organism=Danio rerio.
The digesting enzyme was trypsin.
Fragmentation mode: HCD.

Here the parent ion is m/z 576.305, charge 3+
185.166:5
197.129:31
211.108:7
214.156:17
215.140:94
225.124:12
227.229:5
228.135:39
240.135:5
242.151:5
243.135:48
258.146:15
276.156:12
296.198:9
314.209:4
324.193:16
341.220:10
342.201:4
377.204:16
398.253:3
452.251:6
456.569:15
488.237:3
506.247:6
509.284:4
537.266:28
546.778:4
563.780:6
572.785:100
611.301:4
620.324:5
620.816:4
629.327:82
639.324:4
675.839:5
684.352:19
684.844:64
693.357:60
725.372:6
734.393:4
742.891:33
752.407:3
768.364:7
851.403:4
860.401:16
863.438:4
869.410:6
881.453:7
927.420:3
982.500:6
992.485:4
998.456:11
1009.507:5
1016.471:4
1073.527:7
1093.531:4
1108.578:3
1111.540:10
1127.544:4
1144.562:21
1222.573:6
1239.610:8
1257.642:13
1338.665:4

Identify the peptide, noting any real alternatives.
- ELVQIAGRPQEETEK, almost certain

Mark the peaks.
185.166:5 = ?
197.129:31 = ?
211.108:7 = ?
214.156:17 = internal QI-28
215.140:94 = a2
225.124:12 = b2-18
227.229:5 = ?
228.135:39 = internal VQ
240.135:5 = ?
242.151:5 = internal QI
243.135:48 = b2
258.146:15 = y2-18
276.156:12 = y2
296.198:9 = ?
314.209:4 = a3
324.193:16 = b3-18
341.220:10 = internal LVQ
342.201:4 = b3
377.204:16 = y3
398.253:3 = internal IAGR
452.251:6 = b4-18
456.569:15 = ?
488.237:3 = y4-18
506.247:6 = y4
509.284:4 = ?
537.266:28 = y9^2
546.778:4 = ?
563.780:6 = y10-18^2
572.785:100 = y10^2
611.301:4 = ?
620.324:5 = y11-18^2
620.816:4 = y11-17^2
629.327:82 = y11^2
639.324:4 = ?
675.839:5 = ?
684.352:19 = y12-18^2
684.844:64 = y12-17^2
693.357:60 = y12^2
725.372:6 = ?
734.393:4 = ?
742.891:33 = y13^2
752.407:3 = ?
768.364:7 = ?
851.403:4 = ?
860.401:16 = y7
863.438:4 = ?
869.410:6 = ?
881.453:7 = ?
927.420:3 = ?
982.500:6 = ?
992.485:4 = ?
998.456:11 = ?
1009.507:5 = ?
1016.471:4 = ?
1073.527:7 = y9
1093.531:4 = ?
1108.578:3 = ?
1111.540:10 = ?
1127.544:4 = y10-17
1144.562:21 = y10
1222.573:6 = ?
1239.610:8 = ?
1257.642:13 = y11
1338.665:4 = ?

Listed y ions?
y2, y3, y4, y7, y9, y10, y11, y12 and y13.

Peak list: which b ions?
b2 and b3.

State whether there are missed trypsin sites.
There are none.